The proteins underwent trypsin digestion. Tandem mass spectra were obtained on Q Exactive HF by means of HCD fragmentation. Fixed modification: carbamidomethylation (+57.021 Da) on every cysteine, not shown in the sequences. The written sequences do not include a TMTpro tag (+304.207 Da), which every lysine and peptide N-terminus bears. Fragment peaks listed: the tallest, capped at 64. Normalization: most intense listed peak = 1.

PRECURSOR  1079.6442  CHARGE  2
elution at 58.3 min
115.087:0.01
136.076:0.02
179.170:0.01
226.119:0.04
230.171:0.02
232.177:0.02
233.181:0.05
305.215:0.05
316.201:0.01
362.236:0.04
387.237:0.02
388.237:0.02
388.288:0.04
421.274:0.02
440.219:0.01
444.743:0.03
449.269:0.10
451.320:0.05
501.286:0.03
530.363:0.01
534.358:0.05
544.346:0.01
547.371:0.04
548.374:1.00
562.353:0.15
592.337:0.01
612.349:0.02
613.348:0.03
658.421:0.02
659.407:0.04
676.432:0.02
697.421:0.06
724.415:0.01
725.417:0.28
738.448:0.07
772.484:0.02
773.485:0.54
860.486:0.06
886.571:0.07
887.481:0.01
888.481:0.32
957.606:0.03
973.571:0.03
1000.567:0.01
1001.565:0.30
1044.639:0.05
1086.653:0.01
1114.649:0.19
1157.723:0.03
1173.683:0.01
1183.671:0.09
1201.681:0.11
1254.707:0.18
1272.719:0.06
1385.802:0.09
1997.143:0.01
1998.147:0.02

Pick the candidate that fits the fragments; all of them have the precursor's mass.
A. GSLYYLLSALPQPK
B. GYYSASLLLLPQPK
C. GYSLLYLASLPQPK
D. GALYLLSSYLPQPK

A fits best. Looking at matched b and y ions, we get 18 for A, 8 for B, 13 for C and 9 for D.

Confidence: high, 99%
Labelled peaks:
m/z 451.320: y1
m/z 548.374: y2
m/z 676.432: y3
m/z 773.485: y4
m/z 886.571: y5
m/z 957.606: y6
m/z 1044.639: y7
m/z 1157.723: y8
m/z 362.236: b1
m/z 449.269: b2
m/z 562.353: b3
m/z 725.417: b4
m/z 888.481: b5
m/z 1001.565: b6
m/z 1114.649: b7
m/z 1201.681: b8
m/z 1272.719: b9
m/z 1385.802: b10
m/z 530.363: y2-18
m/z 658.421: y3-18
m/z 659.407: y3-17
m/z 544.346: b3-18
m/z 1183.671: b8-18
m/z 1254.707: b9-18
m/z 421.274: a2
m/z 534.358: a3
m/z 697.421: a4
m/z 860.486: a5
m/z 973.571: a6
m/z 1086.653: a7
m/z 1173.683: a8
m/z 226.119: internal PQ
m/z 440.219: internal LYY
m/z 136.076: imm(Y)
m/z 305.215: intact tag